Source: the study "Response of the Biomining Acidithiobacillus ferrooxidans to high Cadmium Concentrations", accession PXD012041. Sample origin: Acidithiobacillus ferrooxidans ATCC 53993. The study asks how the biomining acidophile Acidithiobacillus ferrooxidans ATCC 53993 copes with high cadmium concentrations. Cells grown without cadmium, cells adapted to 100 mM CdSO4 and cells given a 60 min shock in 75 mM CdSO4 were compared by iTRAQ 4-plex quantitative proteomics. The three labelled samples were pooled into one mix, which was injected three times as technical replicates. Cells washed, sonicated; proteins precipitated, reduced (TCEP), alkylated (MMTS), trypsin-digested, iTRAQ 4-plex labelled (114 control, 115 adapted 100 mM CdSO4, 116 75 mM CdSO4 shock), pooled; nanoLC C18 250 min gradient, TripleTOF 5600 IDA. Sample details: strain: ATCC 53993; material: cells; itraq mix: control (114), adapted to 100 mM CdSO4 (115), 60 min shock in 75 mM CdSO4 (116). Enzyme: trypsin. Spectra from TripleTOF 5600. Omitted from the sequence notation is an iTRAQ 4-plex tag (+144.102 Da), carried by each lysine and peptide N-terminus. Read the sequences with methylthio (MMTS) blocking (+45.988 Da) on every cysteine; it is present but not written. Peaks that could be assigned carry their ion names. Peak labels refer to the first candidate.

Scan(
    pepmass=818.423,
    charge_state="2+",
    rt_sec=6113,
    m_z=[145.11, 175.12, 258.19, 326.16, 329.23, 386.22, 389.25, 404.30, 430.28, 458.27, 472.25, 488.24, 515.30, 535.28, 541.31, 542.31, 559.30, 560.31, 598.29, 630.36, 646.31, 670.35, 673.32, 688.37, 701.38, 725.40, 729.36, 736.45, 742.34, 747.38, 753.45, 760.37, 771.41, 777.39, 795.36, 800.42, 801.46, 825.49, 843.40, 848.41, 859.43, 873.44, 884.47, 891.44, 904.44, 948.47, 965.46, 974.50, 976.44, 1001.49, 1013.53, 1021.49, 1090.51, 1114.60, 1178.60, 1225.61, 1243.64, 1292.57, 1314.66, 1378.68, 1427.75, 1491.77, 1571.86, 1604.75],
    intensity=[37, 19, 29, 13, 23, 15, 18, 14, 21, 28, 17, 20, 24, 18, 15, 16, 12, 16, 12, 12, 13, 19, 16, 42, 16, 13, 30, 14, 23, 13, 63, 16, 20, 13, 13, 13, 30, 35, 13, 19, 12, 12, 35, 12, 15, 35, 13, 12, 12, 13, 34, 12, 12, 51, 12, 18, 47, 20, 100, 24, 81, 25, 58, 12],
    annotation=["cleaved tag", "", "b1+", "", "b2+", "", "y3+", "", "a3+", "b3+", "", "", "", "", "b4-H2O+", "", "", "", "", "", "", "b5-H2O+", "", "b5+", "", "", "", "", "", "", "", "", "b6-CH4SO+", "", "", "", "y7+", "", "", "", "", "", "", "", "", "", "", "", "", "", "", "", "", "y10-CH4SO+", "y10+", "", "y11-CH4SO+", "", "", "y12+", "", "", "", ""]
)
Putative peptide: IAETEM[+15.9949]PALMTIR
How sure: 0.80
Other possibilities: IAETEMPALM[+15.9949]TIR (confidence 0.15)
Positional isomers that this scan does not fully resolve.
Precursor neutral mass: 1634.831 Da